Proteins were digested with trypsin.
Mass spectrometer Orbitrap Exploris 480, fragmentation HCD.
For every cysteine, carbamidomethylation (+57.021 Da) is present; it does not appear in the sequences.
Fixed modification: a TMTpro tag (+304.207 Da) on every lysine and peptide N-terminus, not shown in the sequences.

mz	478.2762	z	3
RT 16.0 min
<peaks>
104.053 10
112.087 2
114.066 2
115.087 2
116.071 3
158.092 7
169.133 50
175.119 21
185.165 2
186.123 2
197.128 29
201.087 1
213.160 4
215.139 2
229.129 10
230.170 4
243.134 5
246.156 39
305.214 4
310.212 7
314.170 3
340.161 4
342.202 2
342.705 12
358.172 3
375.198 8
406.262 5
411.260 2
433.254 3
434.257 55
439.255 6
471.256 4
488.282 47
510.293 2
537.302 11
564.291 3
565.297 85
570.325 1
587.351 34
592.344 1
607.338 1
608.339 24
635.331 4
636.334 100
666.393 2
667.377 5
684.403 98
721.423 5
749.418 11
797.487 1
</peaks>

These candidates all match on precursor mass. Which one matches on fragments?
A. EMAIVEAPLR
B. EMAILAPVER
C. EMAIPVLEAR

Answer: C

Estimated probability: 0.99
Peaks accounted for: immonium M 104.053, immonium R-NH3 112.087, y1-NH3 158.092, internal PV-CO 169.133, y1 175.119, internal VL-CO 185.165, internal PV 197.128, internal EA 201.087, internal VL 213.160, internal LE-CO 215.139, y2-NH3 229.129, internal LE 243.134, y2 246.156, intact tag 305.214, internal IPV 310.212, internal LEA 314.170, internal VLE 342.202, y6²⁺ 342.705, y3-NH3 358.172, y3 375.198, a1 406.262, b1 434.257, internal PVLE 439.255, y4-NH3 471.256, y4 488.282, internal PVLEA 510.293, a2 537.302, b2 565.297, y5-NH3 570.325, y5 587.351, a3 608.339, b3 636.334, y6-H2O 666.393, y6-NH3 667.377, y6 684.403, a4 721.423, b4 749.418, y7 797.487